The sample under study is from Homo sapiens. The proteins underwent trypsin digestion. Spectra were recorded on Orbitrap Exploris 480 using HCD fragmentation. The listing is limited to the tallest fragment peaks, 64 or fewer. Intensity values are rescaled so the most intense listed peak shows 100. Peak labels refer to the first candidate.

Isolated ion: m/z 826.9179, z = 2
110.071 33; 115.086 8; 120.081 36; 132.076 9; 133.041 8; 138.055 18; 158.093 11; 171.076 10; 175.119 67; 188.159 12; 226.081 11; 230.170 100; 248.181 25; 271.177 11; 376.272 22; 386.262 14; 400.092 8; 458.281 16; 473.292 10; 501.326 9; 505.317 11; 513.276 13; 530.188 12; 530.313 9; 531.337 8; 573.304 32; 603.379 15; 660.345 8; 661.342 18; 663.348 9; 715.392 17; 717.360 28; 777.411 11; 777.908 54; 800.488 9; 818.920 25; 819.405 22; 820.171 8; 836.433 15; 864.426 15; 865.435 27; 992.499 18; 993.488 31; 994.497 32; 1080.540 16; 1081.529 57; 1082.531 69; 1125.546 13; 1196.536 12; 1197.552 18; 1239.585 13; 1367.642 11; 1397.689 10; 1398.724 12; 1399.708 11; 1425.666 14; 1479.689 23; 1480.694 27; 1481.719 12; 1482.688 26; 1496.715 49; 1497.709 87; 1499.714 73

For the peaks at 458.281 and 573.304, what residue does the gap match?
Here the gap is 115.023, a match for aspartate (D) with its residue mass of 115.027.

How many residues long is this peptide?
It has 11 residues.

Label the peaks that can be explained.
y1 +R at 175.12 | y4 +NQL at 530.31 | y5 +M at 661.34 | y8 +GFQ at 993.49 | y9 +S at 1080.54 | b1 +(tmt)-K(succ) at 458.28 | b2 +D at 573.30 | b3 +S at 660.35 | b4 +G at 717.36 | b5 +F at 864.43 | b6 +Q at 992.50 | y1-NH3 at 158.09 | y2-NH3 at 271.18 | y4-NH3 at 513.28 | a5 at 836.43 | imm. F at 120.08 | intact tag at 230.17 | y8 isotope at 994.50

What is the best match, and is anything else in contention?
(tmt)-K(succ)DSGFQMNQLR
Confidence: 90%

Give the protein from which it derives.
Serotransferrin (TF, P02787), residues 122 to 132.